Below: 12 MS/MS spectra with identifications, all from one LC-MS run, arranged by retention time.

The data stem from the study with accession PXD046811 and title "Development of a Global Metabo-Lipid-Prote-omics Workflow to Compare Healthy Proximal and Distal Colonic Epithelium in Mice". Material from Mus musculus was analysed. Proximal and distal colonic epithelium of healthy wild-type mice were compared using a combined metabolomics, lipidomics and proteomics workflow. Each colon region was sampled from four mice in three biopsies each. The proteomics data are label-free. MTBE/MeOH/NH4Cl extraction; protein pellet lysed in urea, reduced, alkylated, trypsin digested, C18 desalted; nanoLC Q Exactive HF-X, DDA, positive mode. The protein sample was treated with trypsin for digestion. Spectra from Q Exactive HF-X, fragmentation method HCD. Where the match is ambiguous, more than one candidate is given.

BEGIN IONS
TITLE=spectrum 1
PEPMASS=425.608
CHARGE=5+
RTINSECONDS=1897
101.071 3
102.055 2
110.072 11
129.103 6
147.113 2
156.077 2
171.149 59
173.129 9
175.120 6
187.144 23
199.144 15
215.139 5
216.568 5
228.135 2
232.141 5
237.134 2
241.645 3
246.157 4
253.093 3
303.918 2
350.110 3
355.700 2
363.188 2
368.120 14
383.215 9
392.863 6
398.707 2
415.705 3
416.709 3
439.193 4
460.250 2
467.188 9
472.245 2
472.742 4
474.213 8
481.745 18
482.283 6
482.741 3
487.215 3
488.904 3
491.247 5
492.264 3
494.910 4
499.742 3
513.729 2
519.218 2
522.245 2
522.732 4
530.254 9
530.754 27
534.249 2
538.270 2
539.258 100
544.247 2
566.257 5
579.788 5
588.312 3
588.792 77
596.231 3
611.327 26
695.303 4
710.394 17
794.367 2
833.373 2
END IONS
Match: KREEDEEGAVNAAHQGEVR [strong, 90%]
Calculated mass: 2122.9992 Da
Share of listed intensity explained: 8%
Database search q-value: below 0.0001
Species: Mus musculus
Marked peaks: immonium Q 101.071; immonium E 102.055; immonium H 110.072; y1 175.120; y6^2 363.188; y7^2 398.707; y4 460.250; y9-17^2 482.741; b8^2 487.215; y9^2 491.247; b9-18^2 513.729; b9^2 522.732; y5 588.312
Probable co-eluting peptide: VVDDHVEVHAR, 3+, precursor 425.89. Ions: b2 199.144; y2 246.157; y3 383.215; y4 482.283; b5 566.257; y5 611.327; y6 710.394; b7 794.367

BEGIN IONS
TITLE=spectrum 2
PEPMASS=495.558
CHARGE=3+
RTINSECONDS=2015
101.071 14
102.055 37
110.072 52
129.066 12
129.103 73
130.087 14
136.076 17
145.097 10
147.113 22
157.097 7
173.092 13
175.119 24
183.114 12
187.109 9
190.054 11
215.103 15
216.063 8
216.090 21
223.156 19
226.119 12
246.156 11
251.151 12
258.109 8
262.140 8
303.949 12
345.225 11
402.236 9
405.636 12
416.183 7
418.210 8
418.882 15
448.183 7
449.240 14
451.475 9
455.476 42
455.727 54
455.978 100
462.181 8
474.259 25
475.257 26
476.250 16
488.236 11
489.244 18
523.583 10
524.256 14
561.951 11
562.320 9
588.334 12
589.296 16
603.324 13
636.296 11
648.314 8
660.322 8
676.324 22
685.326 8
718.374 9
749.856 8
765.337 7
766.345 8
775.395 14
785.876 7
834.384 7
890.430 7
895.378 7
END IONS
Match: [+42.0106]-M[+15.9949]EHHC[+57.0215]GLITSNK [strong, 90%]
Calculated mass: 1483.6548 Da
Share of listed intensity explained: 25%
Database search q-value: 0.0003
Species: Mus musculus
Marked peaks: immonium E 102.055; immonium H 110.072; y1-18 129.103; y1-17 130.087; y1 147.113; b1 190.054; b6^2 405.636; y4 449.240; b7^2 462.181; y5 562.320; y11^2 648.314

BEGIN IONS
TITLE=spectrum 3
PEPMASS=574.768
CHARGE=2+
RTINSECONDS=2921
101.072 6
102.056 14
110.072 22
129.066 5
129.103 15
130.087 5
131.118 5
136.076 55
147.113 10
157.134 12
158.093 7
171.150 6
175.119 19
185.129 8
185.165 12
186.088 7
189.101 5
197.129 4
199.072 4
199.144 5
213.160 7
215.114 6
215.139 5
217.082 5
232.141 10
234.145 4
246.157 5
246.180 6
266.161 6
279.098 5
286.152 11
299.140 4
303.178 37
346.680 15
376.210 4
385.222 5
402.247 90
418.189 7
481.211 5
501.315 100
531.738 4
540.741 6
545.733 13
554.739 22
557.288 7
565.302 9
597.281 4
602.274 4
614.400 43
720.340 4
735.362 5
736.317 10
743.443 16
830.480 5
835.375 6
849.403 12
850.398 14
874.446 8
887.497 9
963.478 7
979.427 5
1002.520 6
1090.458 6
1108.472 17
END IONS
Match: GGGQLDEDMVK [strong, 90%]
Calculated mass: 1147.5179 Da
Share of listed intensity explained: 10%
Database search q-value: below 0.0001
Species: Mus musculus
Marked peaks: immonium Q 101.072; immonium E 102.056; y1-18 129.103; y1-17 130.087; y1 147.113; y2 246.180; y6 736.317; y7 849.403
Probable co-eluting peptide: HKQYYDGSEIVVAGR, 3+, precursor 574.63. Ions: y1 175.119; y2 232.141; b2 266.161; y3 303.178; y4 402.247; y5 501.315; y6 614.400; y7 743.443; b6 835.375; y9 887.497; b8 979.427; y10 1002.520; b9 1108.472

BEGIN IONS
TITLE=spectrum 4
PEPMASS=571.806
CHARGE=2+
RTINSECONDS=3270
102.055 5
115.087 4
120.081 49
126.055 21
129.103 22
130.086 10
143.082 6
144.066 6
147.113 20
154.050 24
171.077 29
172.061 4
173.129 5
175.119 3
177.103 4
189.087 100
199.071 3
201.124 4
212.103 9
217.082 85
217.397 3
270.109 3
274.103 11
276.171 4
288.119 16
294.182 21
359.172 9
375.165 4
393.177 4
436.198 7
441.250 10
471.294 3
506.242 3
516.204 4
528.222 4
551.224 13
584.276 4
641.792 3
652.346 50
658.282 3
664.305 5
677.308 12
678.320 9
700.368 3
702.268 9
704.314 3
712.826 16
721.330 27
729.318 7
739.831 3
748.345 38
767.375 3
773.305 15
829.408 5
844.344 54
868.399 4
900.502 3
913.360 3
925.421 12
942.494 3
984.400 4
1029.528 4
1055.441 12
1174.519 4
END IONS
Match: ISIEDNPNIK [strong, 90%]
Calculated mass: 1141.5979 Da
Share of listed intensity explained: 10%
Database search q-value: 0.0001
Species: Mus musculus
Marked peaks: immonium E 102.055; y1-18 129.103; y1-17 130.086; y1 147.113; a2 173.129; b2 201.124; y4 471.294; y6 700.368; y7 829.408; y8 942.494; y9 1029.528

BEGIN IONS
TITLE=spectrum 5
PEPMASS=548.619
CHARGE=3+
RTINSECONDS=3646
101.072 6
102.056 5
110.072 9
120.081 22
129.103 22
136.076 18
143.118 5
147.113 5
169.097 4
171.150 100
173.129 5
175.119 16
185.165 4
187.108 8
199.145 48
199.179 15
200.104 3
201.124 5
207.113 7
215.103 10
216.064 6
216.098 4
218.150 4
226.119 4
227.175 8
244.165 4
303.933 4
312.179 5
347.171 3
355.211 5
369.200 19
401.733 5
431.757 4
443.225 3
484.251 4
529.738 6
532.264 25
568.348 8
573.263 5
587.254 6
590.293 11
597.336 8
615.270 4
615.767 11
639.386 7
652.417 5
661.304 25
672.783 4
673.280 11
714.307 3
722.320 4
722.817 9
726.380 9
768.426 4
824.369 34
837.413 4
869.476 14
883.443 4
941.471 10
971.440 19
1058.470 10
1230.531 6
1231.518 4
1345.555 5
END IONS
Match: DKAQFLSQELEHAK [very strong, 99%]
Calculated mass: 1642.8315 Da
Share of listed intensity explained: 21%
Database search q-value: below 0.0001
Species: Mus musculus
Marked peaks: immonium Q 101.072; immonium E 102.056; immonium H 110.072; immonium F 120.081; y1-18 129.103; y1 147.113; y2-17 201.124; y2 218.150; b2-18 226.119; y3 355.211; b4 443.225; y4 484.251; b5-17 573.263; b5 590.293; y5 597.336; y6 726.380; y7-17 837.413; y8 941.471

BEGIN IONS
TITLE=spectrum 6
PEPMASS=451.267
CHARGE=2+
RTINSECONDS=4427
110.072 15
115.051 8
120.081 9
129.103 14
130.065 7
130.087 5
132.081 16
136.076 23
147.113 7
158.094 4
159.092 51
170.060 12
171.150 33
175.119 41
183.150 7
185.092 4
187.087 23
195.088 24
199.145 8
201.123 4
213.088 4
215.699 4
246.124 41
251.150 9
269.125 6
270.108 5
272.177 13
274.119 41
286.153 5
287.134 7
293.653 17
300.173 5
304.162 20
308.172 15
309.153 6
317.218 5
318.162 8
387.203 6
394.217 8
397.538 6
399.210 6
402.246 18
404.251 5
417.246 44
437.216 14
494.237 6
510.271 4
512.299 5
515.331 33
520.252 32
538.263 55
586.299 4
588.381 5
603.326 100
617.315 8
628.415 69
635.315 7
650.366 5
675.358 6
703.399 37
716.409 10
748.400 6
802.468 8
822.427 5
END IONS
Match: SWLIVQR [strong, 90%]
Calculated mass: 900.5181 Da
Share of listed intensity explained: 30%
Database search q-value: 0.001
Species: Mus musculus
Marked peaks: y1-17 158.094; immonium W 159.092; y1 175.119; a2 246.124; b2 274.119; y2-17 286.153; b3 387.203; y3 402.246; y4 515.331; y5 628.415
Probable co-eluting peptide: GHLETPIWIER, 3+, precursor 450.91. Ions: b2 195.088; y2 304.162; b3 308.172; y3 417.246; b4 437.216; b5 538.263; y4 603.326; b6 635.315; y5 716.409; b7 748.400

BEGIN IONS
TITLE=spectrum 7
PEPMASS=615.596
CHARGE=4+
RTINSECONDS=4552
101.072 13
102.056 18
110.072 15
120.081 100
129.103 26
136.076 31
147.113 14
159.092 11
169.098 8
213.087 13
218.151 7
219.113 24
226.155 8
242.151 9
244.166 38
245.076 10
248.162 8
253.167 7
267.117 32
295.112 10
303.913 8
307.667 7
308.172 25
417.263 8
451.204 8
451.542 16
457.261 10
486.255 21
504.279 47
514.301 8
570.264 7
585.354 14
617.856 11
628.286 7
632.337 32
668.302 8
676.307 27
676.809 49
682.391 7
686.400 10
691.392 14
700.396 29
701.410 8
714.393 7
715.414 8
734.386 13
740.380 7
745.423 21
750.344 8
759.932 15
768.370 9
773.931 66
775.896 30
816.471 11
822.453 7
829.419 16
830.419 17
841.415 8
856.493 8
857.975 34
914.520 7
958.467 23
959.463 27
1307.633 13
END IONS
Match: IGHPKPALLHSTFFPALQGAQTK [strong, 90%]
Calculated mass: 2458.3485 Da
Share of listed intensity explained: 46%
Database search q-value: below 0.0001
Species: Mus musculus
Marked peaks: immonium Q 101.072; immonium H 110.072; immonium F 120.081; y1-18 129.103; y1 147.113; int. PA 169.098; int. PK 226.155; int. LQ 242.151; y2 248.162; y6-18^2 307.667; b3 308.172; y9^2 457.261; y5 504.279; b12-18^2 617.856; y6 632.337; b13-18^2 691.392; b13^2 700.396; b7 701.410; y7 745.423; b14^2 773.931; b15^2 822.453; b16^2 857.975; b17^2 914.520

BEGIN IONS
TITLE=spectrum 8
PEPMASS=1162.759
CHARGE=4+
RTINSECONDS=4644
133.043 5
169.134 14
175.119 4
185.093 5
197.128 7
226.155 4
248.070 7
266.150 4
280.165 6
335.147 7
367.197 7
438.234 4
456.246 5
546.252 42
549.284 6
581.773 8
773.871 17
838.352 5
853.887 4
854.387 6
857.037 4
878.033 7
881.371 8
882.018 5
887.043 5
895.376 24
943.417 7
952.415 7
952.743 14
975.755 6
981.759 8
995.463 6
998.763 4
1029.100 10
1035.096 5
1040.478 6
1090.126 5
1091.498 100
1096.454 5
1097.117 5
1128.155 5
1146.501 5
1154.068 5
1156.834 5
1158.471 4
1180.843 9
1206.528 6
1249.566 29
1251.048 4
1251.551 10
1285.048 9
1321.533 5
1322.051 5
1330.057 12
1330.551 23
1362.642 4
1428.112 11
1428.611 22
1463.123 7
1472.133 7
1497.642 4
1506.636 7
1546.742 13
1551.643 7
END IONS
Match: KPDFC[+57.0215]PLQC[+57.0215]PAHSHYQLC[+57.0215]GDSC[+57.0215]PVSC[+57.0215]PSLSAPVGC[+57.0215]ETIC[+57.0215]R [strong, 90%]
Calculated mass: 4646.9990 Da
Share of listed intensity explained: 73%
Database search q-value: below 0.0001
Marked peaks: immonium C(cam) 133.043; int. PV-28 169.134; y1 175.119; int. PS 185.093; int. PV 197.128; b2 226.155; int. SC[+57.0215] 248.070; y2 335.147; int. PSLSA 456.246; y9^2 546.252; y4 549.284; y10^2 581.773; y14^2 773.871; y6 838.352; y15^2 853.887; y15^2 M+1 854.387; b22^3 887.043; y7 895.376; b24^3 952.415; b24^3 M+1 952.743; y18^2 995.463; b17^2 1040.478; y9 1091.498; b9 1146.501; b20^2 1206.528; y11 1249.566; y23^2 1285.048; b22-17^2 1321.533; b22^2 1330.057; b22^2 M+1 1330.551; y12 1362.642; b24^2 1428.112; b24^2 M+1 1428.611; b25-17^2 1463.123; y14 1546.742; b26^2 1551.643

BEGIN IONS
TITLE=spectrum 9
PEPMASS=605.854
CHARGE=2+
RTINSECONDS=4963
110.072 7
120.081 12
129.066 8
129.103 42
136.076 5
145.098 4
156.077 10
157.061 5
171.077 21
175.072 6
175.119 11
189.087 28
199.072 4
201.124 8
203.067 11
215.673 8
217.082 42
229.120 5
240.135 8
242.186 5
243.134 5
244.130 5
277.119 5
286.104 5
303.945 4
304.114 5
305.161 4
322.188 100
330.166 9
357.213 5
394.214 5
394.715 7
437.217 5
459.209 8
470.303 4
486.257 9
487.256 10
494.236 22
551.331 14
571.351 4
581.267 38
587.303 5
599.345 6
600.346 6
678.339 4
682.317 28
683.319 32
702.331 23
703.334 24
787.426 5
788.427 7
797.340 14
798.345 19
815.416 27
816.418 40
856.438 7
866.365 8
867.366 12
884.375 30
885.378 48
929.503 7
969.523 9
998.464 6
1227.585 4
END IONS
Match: LKLSVQC[+57.0215]LLH [strong, 85%]; else KLLSVQC[+57.0215]LLH [very weak, 5%]
Calculated mass: 1209.6904 Da
Share of listed intensity explained: 4%
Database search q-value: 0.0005
Species: Mus musculus
Marked peaks (best match): immonium H 110.072; y1 156.077; b2 242.186; y7 856.438; y8 969.523
Probable co-eluting peptide: TDLEKDIISDTSGDFR, 3+, precursor 604.63. Ions: y1 175.119; b2 217.082; y2 322.188; b3 330.166; y3 437.217; b4 459.209; y4 494.236; y5 581.267; b5 587.303; y6 682.317; b6 702.331; y7 797.340; b7 815.416; y8 884.375

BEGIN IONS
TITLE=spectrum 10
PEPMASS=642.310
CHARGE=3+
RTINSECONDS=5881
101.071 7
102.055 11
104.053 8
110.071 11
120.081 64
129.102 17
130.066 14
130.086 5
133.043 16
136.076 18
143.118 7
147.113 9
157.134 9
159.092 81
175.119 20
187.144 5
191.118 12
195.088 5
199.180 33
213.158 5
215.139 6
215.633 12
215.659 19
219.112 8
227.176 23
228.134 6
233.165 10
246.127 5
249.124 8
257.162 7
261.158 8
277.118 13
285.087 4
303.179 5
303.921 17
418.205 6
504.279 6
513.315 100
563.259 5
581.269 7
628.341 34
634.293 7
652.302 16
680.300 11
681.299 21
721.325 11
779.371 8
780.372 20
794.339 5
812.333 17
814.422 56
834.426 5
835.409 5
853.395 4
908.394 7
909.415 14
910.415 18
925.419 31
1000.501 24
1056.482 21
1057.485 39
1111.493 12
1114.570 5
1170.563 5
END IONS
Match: GHEGSIAC[+57.0215]LWWDPIQR [very strong, 99%]
Calculated mass: 1923.9050 Da
Share of listed intensity explained: 46%
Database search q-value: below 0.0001
Species: Mus musculus
Marked peaks: immonium Q 101.071; immonium E 102.055; immonium H 110.071; immonium C(cam) 133.043; immonium W 159.092; y1 175.119; b2 195.088; y4^2 257.162; y2 303.179; y4 513.315; b6-18 563.259; b6 581.269; y5 628.341; b7-18 634.293; b7 652.302; b8 812.333; y6 814.422; b9 925.419; y7 1000.501; b10 1111.493

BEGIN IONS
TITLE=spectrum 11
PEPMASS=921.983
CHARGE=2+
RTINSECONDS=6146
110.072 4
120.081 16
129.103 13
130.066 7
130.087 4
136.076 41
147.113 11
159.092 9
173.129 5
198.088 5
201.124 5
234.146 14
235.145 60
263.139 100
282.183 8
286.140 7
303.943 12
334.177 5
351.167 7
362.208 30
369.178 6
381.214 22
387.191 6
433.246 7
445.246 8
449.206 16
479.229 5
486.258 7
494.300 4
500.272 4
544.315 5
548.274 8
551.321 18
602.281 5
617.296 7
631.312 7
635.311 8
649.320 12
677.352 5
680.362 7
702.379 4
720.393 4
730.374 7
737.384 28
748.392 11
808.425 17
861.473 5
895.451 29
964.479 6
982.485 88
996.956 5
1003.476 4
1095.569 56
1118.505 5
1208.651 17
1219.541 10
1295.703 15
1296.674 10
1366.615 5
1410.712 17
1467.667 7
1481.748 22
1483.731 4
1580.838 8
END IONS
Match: VYVADSLISSAGEGLFSK [very strong, 99%]
Calculated mass: 1841.9411 Da
Share of listed intensity explained: 80%
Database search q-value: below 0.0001
Species: Mus musculus
Marked peaks: immonium F 120.081; y1-18 129.103; y1-17 130.087; immonium Y 136.076; y1 147.113; int. SL-28 173.129; int. SL 201.124; y2 234.146; a2 235.145; b2 263.139; int. VAD 286.140; int. YVA 334.177; b3 362.208; y3 381.214; int. ADSL 387.191; b4 433.246; int. YVAD 449.206; y4 494.300; b5 548.274; y5 551.321; b6-18 617.296; b6 635.311; y6 680.362; a7 720.393; b7-18 730.374; y7 737.384; b7 748.392; y8 808.425; b8 861.473; y9 895.451; y10-18 964.479; y10 982.485; y11 1095.569; y12 1208.651; y14 1410.712; y15 1481.748; y16 1580.838

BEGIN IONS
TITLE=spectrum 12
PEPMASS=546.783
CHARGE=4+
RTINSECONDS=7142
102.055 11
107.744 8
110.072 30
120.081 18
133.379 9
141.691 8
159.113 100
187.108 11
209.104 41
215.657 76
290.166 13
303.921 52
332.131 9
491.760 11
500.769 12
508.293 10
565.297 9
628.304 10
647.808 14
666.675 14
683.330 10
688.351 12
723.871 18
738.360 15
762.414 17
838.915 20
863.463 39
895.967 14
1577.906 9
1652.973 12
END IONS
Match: SVAHITEADLFHTIETLMR [strong, 90%]
Calculated mass: 2183.1045 Da
Share of listed intensity explained: 59%
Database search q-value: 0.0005
Species: Mus musculus
Marked peaks: immonium E 102.055; immonium H 110.072; immonium F 120.081; a2 159.113; b2 187.108; int. AH 209.104; y8-18^2 491.760; y8^2 500.769; b5 508.293; y9-18^2 565.297; y17^3 666.675; y11^2 688.351; y12^2 723.871; y6 762.414; y14^2 838.915; y7 863.463